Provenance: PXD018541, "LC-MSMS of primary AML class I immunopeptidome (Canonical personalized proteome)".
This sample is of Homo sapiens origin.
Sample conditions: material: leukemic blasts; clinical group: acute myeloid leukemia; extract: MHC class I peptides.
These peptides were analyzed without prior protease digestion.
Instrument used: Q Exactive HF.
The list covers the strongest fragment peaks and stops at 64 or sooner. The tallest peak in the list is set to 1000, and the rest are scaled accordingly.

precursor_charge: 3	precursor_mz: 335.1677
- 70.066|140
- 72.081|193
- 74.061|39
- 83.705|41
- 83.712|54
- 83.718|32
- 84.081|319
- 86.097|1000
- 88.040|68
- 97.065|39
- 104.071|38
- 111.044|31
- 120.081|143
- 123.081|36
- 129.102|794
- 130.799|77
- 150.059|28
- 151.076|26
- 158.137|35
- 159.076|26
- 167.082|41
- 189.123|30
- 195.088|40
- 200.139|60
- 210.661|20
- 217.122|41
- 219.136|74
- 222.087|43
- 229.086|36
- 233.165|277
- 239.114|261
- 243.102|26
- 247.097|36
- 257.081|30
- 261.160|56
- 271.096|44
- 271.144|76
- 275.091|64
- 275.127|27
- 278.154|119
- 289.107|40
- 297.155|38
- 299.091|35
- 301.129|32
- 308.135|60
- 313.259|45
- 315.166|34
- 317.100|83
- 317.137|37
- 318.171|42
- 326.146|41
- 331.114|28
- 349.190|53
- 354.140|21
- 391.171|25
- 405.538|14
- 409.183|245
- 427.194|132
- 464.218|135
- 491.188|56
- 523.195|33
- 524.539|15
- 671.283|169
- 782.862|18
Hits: {"THSTIDAKM": "high"}
Formula: C41H70N12O15S; Theoretical neutral mass: 1002.4804 Da; Bonds covered: 7 of 8; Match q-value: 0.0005; Protein match: Ribosome biogenesis protein BMS1 homolog (BMS1, Q14692); Position in protein: 379-387; Precursor neutral mass: 1002.481 Da; Order not fixed by the main ion series: T1-H2
Peak annotations: [(150.059, "y1"), (278.154, "y2"), (349.190, "y3"), (464.218, "y4"), (239.114, "b2"), (326.146, "b3"), (427.194, "b4"), (308.135, "b3-H2O"), (409.183, "b4-H2O"), (74.061, "a1"), (315.166, "int. DAK"), (84.081, "imm(K-NH3)"), (86.097, "imm(L/I)"), (88.040, "imm(D)")]